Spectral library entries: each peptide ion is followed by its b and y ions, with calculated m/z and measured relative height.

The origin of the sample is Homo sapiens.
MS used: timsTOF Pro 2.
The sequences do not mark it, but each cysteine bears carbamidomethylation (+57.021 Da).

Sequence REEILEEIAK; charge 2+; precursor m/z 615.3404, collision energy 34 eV
218.150(62) y2
331.234(75) y3
415.194(84) b3
460.277(51) y4
641.362(83) b5
770.404(91) b6
899.447(100) b7
1012.531(67) b8
1073.573(54) y9
1083.568(32) b9

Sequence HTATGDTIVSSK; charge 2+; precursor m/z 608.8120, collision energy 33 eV
234.145(48) y2
321.177(48) y3
583.247(41) b6
634.377(33) y6
684.295(29) b7
797.379(47) b8
806.425(25) y8
896.447(31) b9
907.473(100) y9
978.510(36) y10
1070.511(33) b11
1079.558(37) y11

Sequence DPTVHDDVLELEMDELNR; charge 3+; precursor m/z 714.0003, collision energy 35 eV
333.148(81) b6^2
390.662(95) b7^2
531.289(31) y4
561.259(63) b10^2
617.801(71) b11^2
646.315(100) y5
665.289(48) b6
682.322(36) b12^2
777.356(48) y6
780.316(32) b7
879.384(39) b8
906.399(25) y7
992.468(42) b9
1019.483(49) y8
1121.511(48) b10
1148.525(53) y9
1261.609(5) y10
1363.638(77) b12